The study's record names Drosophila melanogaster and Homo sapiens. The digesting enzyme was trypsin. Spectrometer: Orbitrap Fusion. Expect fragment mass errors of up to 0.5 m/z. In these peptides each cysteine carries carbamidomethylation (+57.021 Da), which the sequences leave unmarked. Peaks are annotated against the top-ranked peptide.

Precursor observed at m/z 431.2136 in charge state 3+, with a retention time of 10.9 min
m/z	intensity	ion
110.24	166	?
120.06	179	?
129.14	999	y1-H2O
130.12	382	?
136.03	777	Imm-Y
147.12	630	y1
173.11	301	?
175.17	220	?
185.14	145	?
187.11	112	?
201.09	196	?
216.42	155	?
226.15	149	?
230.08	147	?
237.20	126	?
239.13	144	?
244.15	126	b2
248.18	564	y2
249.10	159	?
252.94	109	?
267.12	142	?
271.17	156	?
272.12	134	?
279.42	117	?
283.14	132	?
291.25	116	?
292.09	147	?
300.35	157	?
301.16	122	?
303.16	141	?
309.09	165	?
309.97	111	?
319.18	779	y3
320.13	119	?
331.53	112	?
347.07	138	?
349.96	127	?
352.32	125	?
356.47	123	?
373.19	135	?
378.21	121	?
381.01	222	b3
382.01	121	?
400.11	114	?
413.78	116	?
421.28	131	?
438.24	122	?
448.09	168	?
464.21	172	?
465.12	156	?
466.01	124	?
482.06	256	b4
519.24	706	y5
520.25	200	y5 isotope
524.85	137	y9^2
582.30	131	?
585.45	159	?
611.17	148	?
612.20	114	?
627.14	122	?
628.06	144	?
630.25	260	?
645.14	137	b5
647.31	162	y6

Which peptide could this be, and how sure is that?
NEHTYQSLATK
Reliability: secure